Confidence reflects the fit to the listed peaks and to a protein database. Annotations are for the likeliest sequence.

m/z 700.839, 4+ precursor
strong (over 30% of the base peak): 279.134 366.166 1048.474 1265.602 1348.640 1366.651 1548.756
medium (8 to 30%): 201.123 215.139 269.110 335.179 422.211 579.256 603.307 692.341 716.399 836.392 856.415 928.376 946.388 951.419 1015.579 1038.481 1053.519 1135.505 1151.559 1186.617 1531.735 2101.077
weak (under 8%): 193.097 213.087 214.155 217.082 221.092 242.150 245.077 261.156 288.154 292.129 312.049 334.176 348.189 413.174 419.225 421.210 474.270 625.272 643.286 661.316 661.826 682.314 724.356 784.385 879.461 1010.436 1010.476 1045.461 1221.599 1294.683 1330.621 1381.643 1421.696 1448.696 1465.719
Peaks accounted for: 261.156 (y3 +GGK) | 348.189 (y4 +S) | 419.225 (y5 +A) | 579.256 (y6 +C[+57.0215]) | 692.341 (y7 +L) | 836.392 (y9 +GS) | 951.419 (y10 +D) | 1048.474 (y11 +P) | 1135.505 (y12 +S) | 1038.481 (b9) | 1151.559 (b10 +L) | 1265.602 (b11 +N) | 1366.651 (b12 +T) | 1465.719 (b13 +V) | 1348.640 (b12-H2O) | 1448.696 (b13-NH3) | 724.356 (b13-H2O^2+) | 1548.756 (b14-H2O) | 1010.476 (a9) | 288.154 (internal TVS) | 334.176 (internal GYL)
Putative IDs:
1. TNHIGH[+57.0215]TGYLNTVTVSPDGSLC[+57.0215]ASGGK - doubtful
2. TNH[+57.0215]IGHTGYLNTVTVSPDGSLC[+57.0215]ASGGK - doubtful
3. [+57.0215]-TNHIGHTGYLNTVTVSPDGSLC[+57.0215]ASGGK - doubtful
The doubt is over which residue is modified.
Measured neutral mass: 2799.327 Da

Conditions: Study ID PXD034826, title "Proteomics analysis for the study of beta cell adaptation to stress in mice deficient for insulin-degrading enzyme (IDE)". Organism of origin: Mus musculus. Islets (~100 per mouse) lysed in RIPA, ethanol-precipitated, reduced/alkylated (TCEP/CAA), trypsin digested; nanoLC on 50 cm C18 column, 180 min gradient, Q Exactive Plus, top-10 data-dependent HCD, triplicate injections. The peptides come from proteins digested with trypsin. Where isotope peaks gave a fragment's charge, it was converted to its singly charged m/z.